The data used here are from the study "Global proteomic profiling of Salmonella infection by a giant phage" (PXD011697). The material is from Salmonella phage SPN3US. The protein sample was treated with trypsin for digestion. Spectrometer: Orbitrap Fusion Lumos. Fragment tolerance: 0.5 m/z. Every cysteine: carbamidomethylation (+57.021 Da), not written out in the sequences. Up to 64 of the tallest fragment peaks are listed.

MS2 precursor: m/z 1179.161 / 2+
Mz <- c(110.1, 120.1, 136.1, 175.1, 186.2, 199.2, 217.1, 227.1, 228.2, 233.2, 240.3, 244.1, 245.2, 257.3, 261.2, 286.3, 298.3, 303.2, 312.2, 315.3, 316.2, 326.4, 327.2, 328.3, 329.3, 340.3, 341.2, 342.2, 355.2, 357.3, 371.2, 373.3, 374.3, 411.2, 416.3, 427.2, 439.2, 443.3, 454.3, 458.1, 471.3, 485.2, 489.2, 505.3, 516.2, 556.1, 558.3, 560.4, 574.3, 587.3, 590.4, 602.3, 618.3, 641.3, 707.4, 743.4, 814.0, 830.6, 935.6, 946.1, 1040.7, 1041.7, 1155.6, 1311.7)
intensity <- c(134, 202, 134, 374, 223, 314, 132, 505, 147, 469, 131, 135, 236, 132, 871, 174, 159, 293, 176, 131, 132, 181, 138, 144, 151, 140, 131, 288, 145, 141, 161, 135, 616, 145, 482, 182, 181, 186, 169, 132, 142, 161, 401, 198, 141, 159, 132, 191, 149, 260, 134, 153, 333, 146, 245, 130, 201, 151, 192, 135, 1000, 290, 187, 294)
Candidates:
1. FILLDEPFAGVDPISVIDIKR: 0.99
Modifications: none | Elemental formula: C111H177N25O31 | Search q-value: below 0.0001 | Neutral mass: 2356.307 Da | Residues the ladder does not order: F1-I2, L4-D5, P7-A9, G10-V11, P13-I14, V16-D18
Fragment ions: 175.1: y1; 303.2: y2; 416.3: y3; 743.4: y6; 830.6: y7; 1040.7: y9; 1155.6: y10; 1311.7: y12; 814.0: y15²⁺; 261.2: b2; 374.3: b3; 602.3: b5; 233.2: a2; 574.3: a5; 1041.7: y9+i